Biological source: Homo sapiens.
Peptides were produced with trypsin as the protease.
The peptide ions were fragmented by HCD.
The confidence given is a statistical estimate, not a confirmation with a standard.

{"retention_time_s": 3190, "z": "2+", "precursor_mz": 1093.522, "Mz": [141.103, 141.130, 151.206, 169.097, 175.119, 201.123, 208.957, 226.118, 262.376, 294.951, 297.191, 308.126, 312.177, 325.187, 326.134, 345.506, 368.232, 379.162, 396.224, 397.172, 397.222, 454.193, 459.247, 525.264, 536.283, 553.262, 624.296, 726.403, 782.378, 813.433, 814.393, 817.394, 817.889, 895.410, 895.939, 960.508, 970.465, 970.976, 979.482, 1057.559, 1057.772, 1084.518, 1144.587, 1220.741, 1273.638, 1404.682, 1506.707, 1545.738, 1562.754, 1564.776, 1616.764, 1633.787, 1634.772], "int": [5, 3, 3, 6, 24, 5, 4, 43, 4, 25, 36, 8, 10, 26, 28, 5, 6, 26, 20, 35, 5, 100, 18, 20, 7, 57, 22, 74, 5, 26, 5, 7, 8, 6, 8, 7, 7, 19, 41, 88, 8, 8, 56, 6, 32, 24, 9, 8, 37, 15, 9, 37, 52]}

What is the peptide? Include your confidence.
[Acetyl]-GEPAGVAGTMESPFSPGLFHR
Match probability: 99%

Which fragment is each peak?
175.119 (y1), 312.177 (y2), 459.247 (y3), 726.403 (y6), 813.433 (y7), 960.508 (y8), 1057.559 (y9), 1144.587 (y10), 1273.638 (y11), 1404.682 (y12), 1562.754 (y14), 1633.787 (y15), 817.394 (y15++), 979.482 (y19++), 326.134 (b3), 397.172 (b4), 454.193 (b5), 553.262 (b6), 624.296 (b7), 782.378 (b9), 1545.738 (y14-NH3), 1616.764 (y15-NH3), 970.465 (y19-H2O++), 970.976 (y19-NH3++), 308.126 (b3-H2O), 379.162 (b4-H2O), 895.410 (b10-H2O), 525.264 (a6), 1084.518 (parent-H2O++), 141.103 (PA-CO internal), 169.097 (PA internal), 226.118 (PAG internal), 325.187 (PAGV internal), 396.224 (PAGVA internal), 817.889 (y15++ M+1)

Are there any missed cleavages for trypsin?
Zero missed sites.

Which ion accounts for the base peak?
You are looking at b5 at m/z 454.193, which corresponds to the first 5 residues (GEPAG), charge 1+.

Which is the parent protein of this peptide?
Cyclic AMP-dependent transcription factor ATF-6 alpha (ATF6, P18850), residues 2 to 22.